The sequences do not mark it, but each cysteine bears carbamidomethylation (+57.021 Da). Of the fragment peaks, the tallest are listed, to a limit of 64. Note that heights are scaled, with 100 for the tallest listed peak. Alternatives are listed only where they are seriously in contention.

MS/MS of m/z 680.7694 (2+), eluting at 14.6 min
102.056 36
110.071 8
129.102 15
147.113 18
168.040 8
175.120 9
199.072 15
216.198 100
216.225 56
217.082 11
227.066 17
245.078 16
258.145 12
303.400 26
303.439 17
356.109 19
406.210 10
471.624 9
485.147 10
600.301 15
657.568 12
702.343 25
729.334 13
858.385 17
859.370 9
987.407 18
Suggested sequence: EDEEEEGHMQK (confident)
Formula: C53H81N15O25S
Monoisotopic mass: 1359.5249 Da
Share of listed intensity explained: 45%
Backbone bonds with an ion: 7 of 10
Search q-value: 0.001
Peak labels:
- 102.06: a1
- 110.07: imm(H)
- 129.10: y1-18
- 147.11: y1
- 217.08: a2
- 227.07: b2-18
- 245.08: b2
- 258.15: y2-17
- 356.11: b3-18
- 406.21: y3
- 485.15: b4-18
- 600.30: y5
- 729.33: y6
- 858.39: y7
- 987.41: y8

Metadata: The enzyme used for digestion was trypsin. Method used for fragmentation: HCD.